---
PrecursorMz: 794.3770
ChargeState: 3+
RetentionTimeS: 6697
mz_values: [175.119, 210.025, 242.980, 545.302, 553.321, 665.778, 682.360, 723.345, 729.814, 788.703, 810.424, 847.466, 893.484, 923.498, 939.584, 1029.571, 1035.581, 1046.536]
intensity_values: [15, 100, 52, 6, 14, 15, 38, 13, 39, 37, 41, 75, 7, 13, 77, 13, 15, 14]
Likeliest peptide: SNRLHDFDDTEQIQHQLER
How sure: highly likely, 90%
Modifications: none
Molecular formula: C99H153N33O36
Calculated monoisotopic mass: 2380.1156 Da
Mass error: -2.7 ppm
Intensity explained: 37%
Bonds covered: 7 of 18
Species: Pseudomonas putida
Residues whose order the peaks leave open: S1-D6, F7-E11, Q16-E18
Peak assignments:
175.119,y1 +R
545.302,y4 +QLE
682.360,y5 +H
810.424,y6 +Q
923.498,y7 +I
723.345,b6
665.778,b11^2+
729.814,b12^2+ +Q
788.703,p-NH3^3+

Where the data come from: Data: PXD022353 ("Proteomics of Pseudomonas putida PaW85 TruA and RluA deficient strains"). The sample derives from Pseudomonas putida KT2440. Sample conditions: strain: PaW85 (KT2440 isogenic); material: whole cells; genotype: wild type; medium: M9 glucose + casamino acids; time: mid-log phase. Proteins were digested with trypsin. Instrument: LTQ Orbitrap XL.